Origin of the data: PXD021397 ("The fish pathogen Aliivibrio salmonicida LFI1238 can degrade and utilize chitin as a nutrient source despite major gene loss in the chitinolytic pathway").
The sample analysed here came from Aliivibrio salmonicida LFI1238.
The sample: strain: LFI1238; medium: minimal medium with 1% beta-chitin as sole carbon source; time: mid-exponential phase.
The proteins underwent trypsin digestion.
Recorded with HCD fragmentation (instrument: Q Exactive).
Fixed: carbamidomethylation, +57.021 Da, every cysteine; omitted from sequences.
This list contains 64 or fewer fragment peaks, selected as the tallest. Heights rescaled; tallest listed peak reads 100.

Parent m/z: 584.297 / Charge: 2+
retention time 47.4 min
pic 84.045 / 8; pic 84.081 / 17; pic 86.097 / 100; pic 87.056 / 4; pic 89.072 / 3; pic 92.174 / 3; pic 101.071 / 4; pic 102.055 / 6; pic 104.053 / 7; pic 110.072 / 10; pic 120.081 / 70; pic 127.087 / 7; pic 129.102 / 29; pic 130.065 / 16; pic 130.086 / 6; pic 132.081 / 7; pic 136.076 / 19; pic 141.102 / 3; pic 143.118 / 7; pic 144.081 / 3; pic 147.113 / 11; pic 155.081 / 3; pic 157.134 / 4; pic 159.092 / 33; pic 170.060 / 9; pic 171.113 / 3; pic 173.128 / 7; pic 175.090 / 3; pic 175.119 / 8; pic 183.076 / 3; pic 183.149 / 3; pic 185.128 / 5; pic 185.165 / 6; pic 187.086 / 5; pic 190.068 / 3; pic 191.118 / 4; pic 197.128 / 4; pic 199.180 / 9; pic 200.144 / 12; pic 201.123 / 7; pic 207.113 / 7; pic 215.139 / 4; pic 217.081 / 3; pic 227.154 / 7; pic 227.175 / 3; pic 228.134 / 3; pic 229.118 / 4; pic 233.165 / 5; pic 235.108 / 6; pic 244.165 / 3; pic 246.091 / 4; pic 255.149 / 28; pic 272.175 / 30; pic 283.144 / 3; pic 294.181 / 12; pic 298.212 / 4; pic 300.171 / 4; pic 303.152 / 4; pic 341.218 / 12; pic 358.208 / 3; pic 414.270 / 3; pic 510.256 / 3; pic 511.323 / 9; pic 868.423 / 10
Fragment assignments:
mz,ion
147.113,y1 +K
294.181,y2 +F
510.256,y4 +TN(+0.98)
868.423,y8
300.171,b2 +WL
129.102,y1-H2O
130.086,y1-NH3
272.175,a2
143.118,internal-LG-CO
171.113,internal-LG
197.128,internal-LT-H2O
215.139,internal-LT
217.081,internal-TN(+0.98)
228.134,internal-LGG
246.091,internal-GGM
84.081,immonium K-NH3
86.097,immonium L/I
104.053,immonium M
120.081,immonium F
159.092,immonium W
Proposed sequence: WLGGMLTN(+0.98)FK, 50%
Precursor neutral mass: 1166.579 Da